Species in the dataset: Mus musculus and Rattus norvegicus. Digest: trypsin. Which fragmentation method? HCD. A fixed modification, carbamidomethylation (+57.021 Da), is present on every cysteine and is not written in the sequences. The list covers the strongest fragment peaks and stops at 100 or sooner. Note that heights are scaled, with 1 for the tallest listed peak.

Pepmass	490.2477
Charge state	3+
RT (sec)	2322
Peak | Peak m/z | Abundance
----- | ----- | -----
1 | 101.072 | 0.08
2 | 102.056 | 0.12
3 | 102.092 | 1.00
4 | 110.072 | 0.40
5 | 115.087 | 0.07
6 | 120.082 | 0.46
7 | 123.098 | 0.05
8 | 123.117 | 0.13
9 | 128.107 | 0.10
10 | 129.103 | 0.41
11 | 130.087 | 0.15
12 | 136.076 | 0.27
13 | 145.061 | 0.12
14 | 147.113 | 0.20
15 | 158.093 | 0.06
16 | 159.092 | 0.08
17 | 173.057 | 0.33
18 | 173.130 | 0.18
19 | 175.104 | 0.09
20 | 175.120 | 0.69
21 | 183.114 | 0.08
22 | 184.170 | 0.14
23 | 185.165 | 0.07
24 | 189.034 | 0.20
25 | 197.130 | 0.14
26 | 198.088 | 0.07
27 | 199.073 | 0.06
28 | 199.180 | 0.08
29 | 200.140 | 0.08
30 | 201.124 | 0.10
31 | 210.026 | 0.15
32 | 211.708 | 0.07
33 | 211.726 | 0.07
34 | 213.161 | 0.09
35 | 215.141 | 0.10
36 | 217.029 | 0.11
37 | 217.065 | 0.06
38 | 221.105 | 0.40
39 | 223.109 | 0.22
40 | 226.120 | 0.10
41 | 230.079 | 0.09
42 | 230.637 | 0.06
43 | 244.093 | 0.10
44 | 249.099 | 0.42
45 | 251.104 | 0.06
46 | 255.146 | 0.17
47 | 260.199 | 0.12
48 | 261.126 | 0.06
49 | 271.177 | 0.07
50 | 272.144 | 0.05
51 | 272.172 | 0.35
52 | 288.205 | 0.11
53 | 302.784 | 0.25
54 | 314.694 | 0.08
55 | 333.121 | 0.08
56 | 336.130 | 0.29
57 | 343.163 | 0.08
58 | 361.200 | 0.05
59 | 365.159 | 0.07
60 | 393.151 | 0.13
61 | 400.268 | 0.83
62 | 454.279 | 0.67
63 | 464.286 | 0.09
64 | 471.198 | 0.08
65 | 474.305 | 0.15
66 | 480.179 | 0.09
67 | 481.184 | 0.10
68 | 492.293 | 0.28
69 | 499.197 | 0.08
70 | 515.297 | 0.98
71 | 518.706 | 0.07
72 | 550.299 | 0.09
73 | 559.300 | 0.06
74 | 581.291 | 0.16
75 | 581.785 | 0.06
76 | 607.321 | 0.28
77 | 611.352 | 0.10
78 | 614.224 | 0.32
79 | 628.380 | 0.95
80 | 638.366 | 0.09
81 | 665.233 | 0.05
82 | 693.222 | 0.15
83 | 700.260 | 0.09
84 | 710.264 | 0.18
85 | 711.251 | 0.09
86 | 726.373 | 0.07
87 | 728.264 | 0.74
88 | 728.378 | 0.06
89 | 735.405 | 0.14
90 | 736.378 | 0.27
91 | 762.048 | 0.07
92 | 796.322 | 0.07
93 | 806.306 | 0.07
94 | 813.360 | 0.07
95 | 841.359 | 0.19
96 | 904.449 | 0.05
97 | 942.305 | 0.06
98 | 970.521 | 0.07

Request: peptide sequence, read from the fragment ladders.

With m/z 490.2477 and charge 3+, the precursor has a neutral mass of 1467.721 Da.

y ions read from the C-terminal end; the starting point is water plus a proton (19.018):
y1 175.120: +156.102 = R
y2 272.172: +97.052 = P
y3 400.268: +128.096 = K
y4 515.297: +115.029 = D
y5 628.380: +113.083 = L/I
Last y -> MH+ (whole peptide): 840.35 = an unassigned stretch

b series, N-terminal residue first, counted from a proton (1.007):
b2 249.099: +248.092 = a mass that would fit M(+15.99) + T
b3 336.130: +87.031 = S
b4 499.197: +163.067 = Y
b5 614.224: +115.027 = D
b6 728.264: +114.040 = N
b7 841.359: +113.095 = L/I

What the steps support is <gap 248.092>SYDNLLDKPR; they leave the rest open. Any L could be I.

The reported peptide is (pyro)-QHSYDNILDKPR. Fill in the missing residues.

The gap of 248.092 is (pyro)-QH, calculated 248.091.
Total: 1467.711 Da calculated, 1467.721 Da from the precursor.

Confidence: near certain, 99%
Ion assignments:
515.297	y4
628.380	y5
400.268	y3
728.264	b6
175.120	y1
249.099	b2
221.105	a2
110.072	imm(H)
272.172	y2
614.224	b5
336.130	b3
136.076	imm(Y)
223.109	internal-SY-CO
841.359	b7
710.264	b6-H2O
255.146	y2-NH3
481.184	b4-H2O
611.352	y5-NH3
230.079	internal-DN
499.197	b4
314.694	y5++
471.198	a4
101.072	imm(Q)
343.163	internal-DNI
813.360	a7
251.104	internal-SY
158.093	y1-NH3